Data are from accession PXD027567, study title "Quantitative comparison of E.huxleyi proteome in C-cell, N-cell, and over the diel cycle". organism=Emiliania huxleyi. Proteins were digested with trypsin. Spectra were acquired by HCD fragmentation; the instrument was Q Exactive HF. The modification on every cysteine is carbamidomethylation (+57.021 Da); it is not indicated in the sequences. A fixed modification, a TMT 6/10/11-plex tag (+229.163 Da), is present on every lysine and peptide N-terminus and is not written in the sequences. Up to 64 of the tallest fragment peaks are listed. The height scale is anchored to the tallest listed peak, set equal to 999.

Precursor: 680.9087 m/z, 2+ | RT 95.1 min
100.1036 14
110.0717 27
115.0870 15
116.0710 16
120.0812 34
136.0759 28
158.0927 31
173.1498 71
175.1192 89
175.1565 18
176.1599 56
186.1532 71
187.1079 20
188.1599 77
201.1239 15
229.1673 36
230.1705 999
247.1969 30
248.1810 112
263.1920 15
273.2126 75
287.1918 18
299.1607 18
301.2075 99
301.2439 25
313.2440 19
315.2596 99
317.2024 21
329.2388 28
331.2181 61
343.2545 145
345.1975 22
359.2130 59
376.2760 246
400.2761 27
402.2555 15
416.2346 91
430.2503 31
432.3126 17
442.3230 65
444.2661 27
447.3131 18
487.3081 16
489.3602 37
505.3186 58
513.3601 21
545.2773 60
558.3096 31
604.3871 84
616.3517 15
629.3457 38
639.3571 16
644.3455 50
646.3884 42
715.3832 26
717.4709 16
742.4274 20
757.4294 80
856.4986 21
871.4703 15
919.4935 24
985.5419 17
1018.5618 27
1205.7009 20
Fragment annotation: y1 at 376.2760; y2 at 505.3186; y3 at 604.3871; y4 at 717.4709; b1 at 301.2075; b2 at 416.2346; b3 at 545.2773; b4 at 644.3455; b5 at 757.4294; b6 at 856.4986; b7 at 985.5419; y2-H2O at 487.3081; a1 at 273.2126; a4 at 616.3517; cleaved tag at 230.1705
Ranked matches:
  ADEVIVEK [0.99]
Modified residues: only the fixed ones; Chemical formula: C55[13C]8H107N11[15N]2O19; Calculated monoisotopic mass: 1359.8015 Da; Mass error: +1.0 ppm; Matched intensity: 52%; Backbone bonds with an ion: 7 of 7; Observed mass: 1359.803 Da